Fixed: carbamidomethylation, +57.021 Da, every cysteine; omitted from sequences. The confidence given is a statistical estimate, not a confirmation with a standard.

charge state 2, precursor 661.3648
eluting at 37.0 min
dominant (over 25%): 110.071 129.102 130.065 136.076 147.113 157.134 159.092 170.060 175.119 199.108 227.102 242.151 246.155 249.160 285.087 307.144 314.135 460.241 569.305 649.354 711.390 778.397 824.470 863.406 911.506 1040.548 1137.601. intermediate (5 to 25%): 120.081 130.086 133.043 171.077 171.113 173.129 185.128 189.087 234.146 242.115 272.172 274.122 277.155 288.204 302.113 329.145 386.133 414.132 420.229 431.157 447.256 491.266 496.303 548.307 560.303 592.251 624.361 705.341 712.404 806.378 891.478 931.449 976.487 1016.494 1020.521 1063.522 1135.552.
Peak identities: 175.119 = y1, 288.204 = y2, 496.303 = y4, 624.361 = y5, 711.390 = y6, 824.470 = y7, 911.506 = y8, 1040.548 = y9, 1137.601 = y10, 569.305 = y10++, 185.128 = b2, 447.256 = y8-H2O++, 560.303 = y10-H2O++, 157.134 = a2, 314.135 = internal-PES, 110.071 = imm H
Proposed sequence: ALPESLSQHALR
Confidence in the match: 0.99
Formula: C57H96N18O18
Explained intensity: 35%
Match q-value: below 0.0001
Source protein: Dimethylarginine dimethylaminohydrolase 1 (DDAH1, G1SNI4)
Location: 71-82
Species: Oryctolagus cuniculus
Observed mass: 1320.715 Da
Residues whose order the peaks leave open: A1-L2, H9-A10

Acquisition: The sample was prepared from Oryctolagus cuniculus. The sample: material: brain-derived extracellular vesicles. Protein digestion was performed with trypsin. The data come from Orbitrap Exploris 240.